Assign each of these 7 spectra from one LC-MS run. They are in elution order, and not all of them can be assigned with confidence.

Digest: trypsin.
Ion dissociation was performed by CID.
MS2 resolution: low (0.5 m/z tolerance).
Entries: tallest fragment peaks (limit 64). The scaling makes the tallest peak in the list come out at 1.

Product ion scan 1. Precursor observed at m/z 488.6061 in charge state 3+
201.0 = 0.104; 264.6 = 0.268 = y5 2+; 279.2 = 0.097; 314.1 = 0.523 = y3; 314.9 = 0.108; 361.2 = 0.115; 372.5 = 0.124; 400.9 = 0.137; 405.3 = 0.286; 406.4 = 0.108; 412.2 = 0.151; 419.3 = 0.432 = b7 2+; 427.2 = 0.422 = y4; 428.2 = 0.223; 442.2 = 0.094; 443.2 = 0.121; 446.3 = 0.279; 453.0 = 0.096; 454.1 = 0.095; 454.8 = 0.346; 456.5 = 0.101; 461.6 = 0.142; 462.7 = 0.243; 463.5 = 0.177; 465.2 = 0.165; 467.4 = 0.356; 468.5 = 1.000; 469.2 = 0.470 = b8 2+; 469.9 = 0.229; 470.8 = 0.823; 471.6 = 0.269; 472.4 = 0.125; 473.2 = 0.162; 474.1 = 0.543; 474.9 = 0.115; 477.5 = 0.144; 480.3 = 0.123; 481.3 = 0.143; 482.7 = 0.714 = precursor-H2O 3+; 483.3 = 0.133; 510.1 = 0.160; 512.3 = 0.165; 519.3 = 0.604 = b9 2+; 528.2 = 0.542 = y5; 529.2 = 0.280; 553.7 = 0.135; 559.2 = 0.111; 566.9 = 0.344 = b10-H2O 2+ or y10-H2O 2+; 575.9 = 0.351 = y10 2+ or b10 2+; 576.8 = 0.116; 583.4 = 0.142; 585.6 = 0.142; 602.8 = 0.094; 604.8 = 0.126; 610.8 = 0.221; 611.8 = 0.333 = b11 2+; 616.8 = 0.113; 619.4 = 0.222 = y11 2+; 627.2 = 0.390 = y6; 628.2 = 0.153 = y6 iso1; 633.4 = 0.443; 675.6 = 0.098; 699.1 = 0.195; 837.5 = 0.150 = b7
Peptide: LLSHC[+57.0215]LLVTLASH 0.99

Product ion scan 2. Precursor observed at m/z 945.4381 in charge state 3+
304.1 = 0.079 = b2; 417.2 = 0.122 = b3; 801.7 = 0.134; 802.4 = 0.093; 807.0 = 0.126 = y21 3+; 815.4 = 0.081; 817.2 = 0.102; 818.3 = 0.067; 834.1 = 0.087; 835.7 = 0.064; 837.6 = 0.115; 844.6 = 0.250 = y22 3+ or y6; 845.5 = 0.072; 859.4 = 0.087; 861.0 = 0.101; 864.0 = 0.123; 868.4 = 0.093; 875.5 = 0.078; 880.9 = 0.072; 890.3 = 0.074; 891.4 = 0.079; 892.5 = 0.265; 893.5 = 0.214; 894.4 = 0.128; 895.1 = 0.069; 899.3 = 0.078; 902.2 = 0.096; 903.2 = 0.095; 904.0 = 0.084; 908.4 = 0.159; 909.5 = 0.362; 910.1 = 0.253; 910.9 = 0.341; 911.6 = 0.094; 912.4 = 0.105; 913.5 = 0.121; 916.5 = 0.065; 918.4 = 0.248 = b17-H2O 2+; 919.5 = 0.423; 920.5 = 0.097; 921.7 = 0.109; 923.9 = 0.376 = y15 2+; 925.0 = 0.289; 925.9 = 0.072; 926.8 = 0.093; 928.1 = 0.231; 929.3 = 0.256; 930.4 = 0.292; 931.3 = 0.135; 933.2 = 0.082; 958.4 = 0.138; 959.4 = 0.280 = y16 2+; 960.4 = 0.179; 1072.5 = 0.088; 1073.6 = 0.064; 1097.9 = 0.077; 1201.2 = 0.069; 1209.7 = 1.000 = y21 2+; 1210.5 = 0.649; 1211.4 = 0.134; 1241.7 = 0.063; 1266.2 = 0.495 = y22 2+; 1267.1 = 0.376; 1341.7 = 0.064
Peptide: [+57.0215]-FVLPANAFASPLQNPDNHC[+57.0215]FC[+57.0215]TEK 0.35

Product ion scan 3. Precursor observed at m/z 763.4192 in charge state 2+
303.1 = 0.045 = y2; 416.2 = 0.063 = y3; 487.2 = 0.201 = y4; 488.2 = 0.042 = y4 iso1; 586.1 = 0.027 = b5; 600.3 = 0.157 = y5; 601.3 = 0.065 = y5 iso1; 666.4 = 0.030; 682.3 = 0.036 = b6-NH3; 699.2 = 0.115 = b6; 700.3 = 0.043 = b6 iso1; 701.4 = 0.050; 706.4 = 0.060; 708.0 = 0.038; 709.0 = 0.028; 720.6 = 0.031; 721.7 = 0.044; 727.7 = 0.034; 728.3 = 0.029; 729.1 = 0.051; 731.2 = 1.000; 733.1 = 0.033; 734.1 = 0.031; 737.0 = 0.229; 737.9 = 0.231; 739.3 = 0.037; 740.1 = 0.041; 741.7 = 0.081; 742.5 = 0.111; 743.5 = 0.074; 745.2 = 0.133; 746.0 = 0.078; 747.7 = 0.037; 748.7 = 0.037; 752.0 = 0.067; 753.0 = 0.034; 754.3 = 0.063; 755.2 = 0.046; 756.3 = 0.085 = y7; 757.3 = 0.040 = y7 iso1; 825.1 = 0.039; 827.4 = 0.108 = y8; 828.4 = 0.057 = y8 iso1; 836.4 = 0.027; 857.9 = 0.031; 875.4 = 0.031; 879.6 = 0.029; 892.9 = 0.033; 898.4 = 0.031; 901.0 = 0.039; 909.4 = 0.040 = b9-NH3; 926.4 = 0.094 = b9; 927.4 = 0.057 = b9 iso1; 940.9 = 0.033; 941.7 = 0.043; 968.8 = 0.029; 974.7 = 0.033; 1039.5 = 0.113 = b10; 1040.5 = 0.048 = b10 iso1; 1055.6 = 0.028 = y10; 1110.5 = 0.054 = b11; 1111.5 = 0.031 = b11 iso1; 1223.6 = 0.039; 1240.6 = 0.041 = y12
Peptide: [+57.0215]-DLGQDLAGVIAIQR 0.65

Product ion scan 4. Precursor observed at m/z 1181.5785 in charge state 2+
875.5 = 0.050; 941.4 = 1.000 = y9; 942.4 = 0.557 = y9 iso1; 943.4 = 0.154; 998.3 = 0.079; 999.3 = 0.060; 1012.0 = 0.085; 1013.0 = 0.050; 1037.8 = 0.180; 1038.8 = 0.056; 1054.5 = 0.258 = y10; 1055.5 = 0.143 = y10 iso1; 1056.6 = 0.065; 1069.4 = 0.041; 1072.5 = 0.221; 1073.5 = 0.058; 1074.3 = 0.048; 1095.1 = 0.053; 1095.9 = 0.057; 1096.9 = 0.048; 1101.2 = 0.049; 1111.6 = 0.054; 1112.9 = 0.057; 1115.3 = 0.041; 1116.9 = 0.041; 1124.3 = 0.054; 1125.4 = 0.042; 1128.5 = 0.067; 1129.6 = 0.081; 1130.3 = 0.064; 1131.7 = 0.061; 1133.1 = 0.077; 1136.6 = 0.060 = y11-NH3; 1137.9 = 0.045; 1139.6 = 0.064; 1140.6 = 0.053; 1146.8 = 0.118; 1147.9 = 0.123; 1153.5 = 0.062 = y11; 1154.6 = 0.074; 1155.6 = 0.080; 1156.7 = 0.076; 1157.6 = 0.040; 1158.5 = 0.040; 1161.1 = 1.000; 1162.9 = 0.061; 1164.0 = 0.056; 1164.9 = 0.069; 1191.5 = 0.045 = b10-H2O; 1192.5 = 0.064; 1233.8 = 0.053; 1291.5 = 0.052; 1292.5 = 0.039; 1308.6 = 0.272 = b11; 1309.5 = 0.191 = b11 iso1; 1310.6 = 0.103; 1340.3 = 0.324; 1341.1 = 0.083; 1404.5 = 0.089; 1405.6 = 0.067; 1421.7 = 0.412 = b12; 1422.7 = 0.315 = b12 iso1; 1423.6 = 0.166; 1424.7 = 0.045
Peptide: [+57.0215]-SLESFLDC[+57.0215]SLVLPPTDAPSEK 0.30

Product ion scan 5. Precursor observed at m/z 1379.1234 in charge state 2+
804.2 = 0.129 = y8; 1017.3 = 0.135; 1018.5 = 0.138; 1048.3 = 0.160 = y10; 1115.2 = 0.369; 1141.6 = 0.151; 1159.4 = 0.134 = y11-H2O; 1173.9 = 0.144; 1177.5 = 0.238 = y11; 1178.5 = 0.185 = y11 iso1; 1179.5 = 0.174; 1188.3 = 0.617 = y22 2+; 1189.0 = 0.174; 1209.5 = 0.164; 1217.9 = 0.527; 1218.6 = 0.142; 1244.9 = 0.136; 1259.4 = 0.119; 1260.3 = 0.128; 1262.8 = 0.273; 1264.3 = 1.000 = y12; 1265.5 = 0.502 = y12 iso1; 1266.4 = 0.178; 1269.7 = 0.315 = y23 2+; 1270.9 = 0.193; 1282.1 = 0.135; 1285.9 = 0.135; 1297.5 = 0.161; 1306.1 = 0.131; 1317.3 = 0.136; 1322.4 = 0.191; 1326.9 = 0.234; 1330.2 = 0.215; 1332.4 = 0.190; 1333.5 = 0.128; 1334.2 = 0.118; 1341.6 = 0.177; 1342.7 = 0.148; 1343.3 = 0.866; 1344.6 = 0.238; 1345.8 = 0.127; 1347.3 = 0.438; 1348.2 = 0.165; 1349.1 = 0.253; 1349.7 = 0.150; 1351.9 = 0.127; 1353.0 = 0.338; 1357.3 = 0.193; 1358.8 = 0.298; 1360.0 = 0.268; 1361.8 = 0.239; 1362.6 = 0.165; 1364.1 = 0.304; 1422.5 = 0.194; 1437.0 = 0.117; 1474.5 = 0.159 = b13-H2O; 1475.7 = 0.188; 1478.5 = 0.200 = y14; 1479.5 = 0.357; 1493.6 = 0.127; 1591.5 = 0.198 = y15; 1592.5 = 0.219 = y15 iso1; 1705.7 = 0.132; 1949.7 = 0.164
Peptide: MSYPETVDEILDVSEDEGDELVGSK with an M+1 precursor 0.90

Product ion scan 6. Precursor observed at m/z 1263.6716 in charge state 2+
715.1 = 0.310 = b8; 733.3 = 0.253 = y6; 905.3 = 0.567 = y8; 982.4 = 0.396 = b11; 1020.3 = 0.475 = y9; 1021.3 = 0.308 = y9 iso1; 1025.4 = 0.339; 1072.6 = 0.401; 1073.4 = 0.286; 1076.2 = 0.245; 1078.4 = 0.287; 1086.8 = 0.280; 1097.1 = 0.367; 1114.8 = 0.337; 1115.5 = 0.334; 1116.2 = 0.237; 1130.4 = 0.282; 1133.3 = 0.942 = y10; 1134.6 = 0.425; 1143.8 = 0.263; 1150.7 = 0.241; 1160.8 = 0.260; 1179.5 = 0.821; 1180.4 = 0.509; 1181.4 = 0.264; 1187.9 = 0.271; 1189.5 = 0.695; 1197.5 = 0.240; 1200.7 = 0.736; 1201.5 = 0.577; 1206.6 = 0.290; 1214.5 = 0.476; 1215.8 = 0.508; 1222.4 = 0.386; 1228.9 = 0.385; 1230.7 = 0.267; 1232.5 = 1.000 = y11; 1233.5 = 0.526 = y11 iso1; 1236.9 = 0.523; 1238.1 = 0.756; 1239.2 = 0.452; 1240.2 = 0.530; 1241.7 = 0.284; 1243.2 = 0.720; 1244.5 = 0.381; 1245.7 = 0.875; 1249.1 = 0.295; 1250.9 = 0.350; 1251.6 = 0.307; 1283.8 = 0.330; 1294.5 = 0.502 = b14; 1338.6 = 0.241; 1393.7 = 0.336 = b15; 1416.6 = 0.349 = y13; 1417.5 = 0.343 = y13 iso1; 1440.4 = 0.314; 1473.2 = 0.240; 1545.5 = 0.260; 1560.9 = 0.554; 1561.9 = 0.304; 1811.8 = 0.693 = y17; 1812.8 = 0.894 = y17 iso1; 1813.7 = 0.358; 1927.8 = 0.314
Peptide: GVAALTSDPAVQAIVLDTASD[+57.0215]VLDK 0.20; GVAALTSDPAVQAIVLDTASDVLD[+57.0215]K 0.15

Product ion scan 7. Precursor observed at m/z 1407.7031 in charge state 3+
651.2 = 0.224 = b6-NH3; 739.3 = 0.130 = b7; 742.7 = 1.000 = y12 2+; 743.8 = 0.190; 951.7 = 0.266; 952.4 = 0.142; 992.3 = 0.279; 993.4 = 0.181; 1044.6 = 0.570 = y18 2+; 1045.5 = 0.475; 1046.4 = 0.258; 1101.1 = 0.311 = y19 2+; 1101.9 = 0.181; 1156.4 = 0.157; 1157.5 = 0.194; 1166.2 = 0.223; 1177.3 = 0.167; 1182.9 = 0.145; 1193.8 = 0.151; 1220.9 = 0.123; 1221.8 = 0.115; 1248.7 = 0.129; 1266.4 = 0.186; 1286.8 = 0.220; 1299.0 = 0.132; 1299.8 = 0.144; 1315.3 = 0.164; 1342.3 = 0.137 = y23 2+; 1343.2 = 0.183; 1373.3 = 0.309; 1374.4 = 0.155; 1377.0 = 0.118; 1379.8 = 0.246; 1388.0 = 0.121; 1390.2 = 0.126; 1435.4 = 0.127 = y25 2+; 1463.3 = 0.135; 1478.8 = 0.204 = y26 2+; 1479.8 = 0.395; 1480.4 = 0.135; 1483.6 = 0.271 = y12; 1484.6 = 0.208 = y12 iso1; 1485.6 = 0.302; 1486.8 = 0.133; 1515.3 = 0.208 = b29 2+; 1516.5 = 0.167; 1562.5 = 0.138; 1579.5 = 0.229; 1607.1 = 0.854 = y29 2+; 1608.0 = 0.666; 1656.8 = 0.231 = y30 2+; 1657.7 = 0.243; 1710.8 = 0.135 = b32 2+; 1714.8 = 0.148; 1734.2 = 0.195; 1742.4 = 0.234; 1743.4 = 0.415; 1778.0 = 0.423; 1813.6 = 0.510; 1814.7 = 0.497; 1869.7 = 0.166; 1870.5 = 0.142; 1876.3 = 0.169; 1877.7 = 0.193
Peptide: QNLLQAAGNVGQASGELLQQIGESDTDPH[+57.0215]FQDVLMQLAK 0.20; QNLLQAAGNVGQASGELLQQIGESDTDPHFQDVLM[+57.0215]QLAK 0.05